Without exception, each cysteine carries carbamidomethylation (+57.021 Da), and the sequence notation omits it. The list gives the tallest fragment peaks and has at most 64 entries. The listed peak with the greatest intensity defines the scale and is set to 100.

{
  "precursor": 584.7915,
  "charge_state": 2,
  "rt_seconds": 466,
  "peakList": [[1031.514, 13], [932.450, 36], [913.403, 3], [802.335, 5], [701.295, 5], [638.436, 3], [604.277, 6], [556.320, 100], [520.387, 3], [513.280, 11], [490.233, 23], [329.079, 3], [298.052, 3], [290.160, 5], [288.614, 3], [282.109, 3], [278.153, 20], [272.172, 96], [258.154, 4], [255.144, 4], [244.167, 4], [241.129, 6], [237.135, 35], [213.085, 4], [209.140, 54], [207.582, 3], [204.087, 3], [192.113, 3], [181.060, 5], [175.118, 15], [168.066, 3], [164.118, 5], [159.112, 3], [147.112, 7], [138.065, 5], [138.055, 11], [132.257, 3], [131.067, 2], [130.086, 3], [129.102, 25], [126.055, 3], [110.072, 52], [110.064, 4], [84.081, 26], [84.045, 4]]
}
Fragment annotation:
147.112 → y1 +K
278.153 → y2 +M
490.233 → y4 +PD
604.277 → y5 +N
932.450 → y8 +AEK
1031.514 → y9 +V
237.135 → b2 +HV
129.102 → y1-H2O
130.086 → y1-NH3
290.160 → b3-H2O
209.140 → a2
84.045 → E-H2O immonium
84.081 → K-NH3 immonium
110.072 → H immonium
Peptide: HVAEKNPDMK (99%)
Chemical formula: C49H81N15O16S
Calculated mass: 1167.5706 Da
Backbone bonds with an ion: 6 of 9
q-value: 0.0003
Protein match: isocitrate dehydrogenase (NAD(+)) (MEDL_51462, A0A8S3TZL8)
Protein positions: 219-228
Taxon: Mytilus edulis
Neutral mass: 1167.568 Da
Order not fixed by the main ion series: A3-K5, P7-D8

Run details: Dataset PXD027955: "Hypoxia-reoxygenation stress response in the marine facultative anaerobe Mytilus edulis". The sample was obtained from Mytilus edulis. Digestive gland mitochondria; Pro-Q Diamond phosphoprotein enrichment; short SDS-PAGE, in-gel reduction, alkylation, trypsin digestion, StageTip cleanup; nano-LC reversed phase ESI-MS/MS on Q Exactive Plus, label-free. Recorded for this sample: material: digestive gland mitochondria; extract: phosphoprotein enrichment; treatment: hypoxia-reoxygenation (10 min anoxia, 15 min reoxygenation). Protease for the digest: trypsin.